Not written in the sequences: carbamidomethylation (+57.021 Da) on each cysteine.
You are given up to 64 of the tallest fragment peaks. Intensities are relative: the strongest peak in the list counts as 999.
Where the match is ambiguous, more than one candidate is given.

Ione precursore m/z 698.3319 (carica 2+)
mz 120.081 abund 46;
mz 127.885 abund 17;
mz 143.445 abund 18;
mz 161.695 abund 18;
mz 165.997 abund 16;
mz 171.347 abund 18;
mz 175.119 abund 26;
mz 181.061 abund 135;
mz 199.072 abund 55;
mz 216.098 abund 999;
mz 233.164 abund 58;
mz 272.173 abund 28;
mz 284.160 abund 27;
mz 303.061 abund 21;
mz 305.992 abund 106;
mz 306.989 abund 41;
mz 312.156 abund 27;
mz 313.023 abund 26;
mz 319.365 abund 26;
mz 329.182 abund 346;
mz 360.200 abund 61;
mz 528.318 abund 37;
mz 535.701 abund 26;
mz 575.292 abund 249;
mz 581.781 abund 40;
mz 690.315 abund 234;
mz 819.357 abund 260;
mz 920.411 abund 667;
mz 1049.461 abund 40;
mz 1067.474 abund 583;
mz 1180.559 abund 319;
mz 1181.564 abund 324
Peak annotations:
175.119	y1 +R
360.200	y3 +GQ
575.292	y5 +SQ
690.315	y6 +D
819.357	y7 +E
920.411	y8 +T
1067.474	y9 +F
1180.559	y10 +L
216.098	b2 +SQ
329.182	b3 +L
1049.461	y9-H2O
581.781	y10-H2O++
199.072	b2-NH3
312.156	b3-NH3
120.081	imm. F
1181.564	y10 M+1
Proposed peptide: SQLFTEDSQGQR
Est. probability: 99%
Bond coverage: 8 of 11
Observed mass: 1394.649 Da

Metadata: This sample is of Homo sapiens origin. Fragmented using HCD.